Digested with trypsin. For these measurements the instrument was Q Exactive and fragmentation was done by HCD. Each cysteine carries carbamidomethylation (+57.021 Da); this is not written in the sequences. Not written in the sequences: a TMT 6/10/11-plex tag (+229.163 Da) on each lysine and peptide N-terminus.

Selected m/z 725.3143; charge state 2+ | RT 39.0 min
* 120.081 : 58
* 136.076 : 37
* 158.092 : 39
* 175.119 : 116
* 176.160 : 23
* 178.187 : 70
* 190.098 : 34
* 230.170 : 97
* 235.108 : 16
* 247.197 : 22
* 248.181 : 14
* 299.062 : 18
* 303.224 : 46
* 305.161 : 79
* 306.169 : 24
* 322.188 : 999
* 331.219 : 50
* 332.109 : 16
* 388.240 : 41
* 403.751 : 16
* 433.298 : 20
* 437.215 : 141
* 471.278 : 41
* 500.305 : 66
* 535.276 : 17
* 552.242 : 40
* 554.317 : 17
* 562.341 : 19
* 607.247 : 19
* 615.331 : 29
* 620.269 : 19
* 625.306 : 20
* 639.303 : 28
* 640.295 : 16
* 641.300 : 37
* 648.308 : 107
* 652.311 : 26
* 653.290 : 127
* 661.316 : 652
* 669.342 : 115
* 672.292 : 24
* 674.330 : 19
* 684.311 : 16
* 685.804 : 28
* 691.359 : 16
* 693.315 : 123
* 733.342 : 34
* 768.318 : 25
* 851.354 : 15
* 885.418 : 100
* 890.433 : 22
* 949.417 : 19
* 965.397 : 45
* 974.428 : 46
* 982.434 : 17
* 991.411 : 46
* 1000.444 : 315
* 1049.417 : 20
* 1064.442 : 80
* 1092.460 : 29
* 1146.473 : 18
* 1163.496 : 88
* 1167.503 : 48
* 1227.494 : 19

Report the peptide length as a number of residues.
Peptide length = 10 residues.

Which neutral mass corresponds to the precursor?
Take the m/z, subtract 1.00728, multiply what remains by 2, and you get 1448.614 Da.

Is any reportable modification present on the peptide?
Yes, this peptide has oxidation on M3 and oxidation on M4.

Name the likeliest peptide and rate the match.
TGM[Oxidation]M[Oxidation]DTDDFR (confidence 99%)

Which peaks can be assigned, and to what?
* 322.188 = y2
* 437.215 = y3
* 653.290 = y5
* 693.315 = p-CH4SO++
* 175.119 = y1
* 230.170 = cleaved tag
* 1064.442 = b8-CH4SO
* 305.161 = y2-NH3
* 120.081 = imm(F)
* 331.219 = b1
* 303.224 = a1
* 471.278 = b3-CH4SO
* 388.240 = b2
* 552.242 = y4
* 158.092 = y1-NH3
* 733.342 = b5-CH4SO
* 768.318 = y6
* 949.417 = b7-CH4SO
* 535.276 = b3
* 332.109 = internal-DTD
* 851.354 = y7-CH4SO

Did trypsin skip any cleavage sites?
The peptide contains none.

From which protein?
Isoform 2 of Alpha-actinin-1 (ACTN1, P12814-2), residues 763 to 772 (other genes whose proteins hold it: 2).

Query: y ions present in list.
y1, y2, y3, y4, y5 and y6.

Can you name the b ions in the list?
b1, b2 and b3.